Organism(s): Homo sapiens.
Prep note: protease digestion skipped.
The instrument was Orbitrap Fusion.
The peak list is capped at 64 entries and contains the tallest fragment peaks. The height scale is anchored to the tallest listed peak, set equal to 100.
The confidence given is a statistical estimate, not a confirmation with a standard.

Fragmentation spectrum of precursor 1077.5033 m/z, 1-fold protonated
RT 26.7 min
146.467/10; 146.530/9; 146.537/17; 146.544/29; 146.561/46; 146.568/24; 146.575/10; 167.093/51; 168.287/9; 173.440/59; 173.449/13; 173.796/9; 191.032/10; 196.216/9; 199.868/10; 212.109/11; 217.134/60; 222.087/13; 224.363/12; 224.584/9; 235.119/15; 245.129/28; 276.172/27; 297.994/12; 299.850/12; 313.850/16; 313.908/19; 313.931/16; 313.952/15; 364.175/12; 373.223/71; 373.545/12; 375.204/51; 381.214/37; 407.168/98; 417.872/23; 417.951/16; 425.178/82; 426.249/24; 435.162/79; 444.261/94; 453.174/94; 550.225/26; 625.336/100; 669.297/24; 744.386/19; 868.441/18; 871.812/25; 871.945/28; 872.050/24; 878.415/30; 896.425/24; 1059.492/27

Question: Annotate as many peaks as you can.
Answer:
373.223 internal PFK
381.214 y3
425.178 a4
435.162 b4-H2O
444.261 internal PFKA
453.174 b4
550.225 b5
625.336 y5
878.415 b8-H2O
896.425 b8
1059.492 parent-H2O

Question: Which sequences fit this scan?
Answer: EEGHPFKAY (firm)

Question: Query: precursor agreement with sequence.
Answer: Expected m/z 1077.5000; deviation +3.1 ppm.

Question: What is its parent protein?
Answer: Reticulon-3 (RTN3, O95197), residues 907 to 915.

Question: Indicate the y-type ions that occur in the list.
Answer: y3 and y5.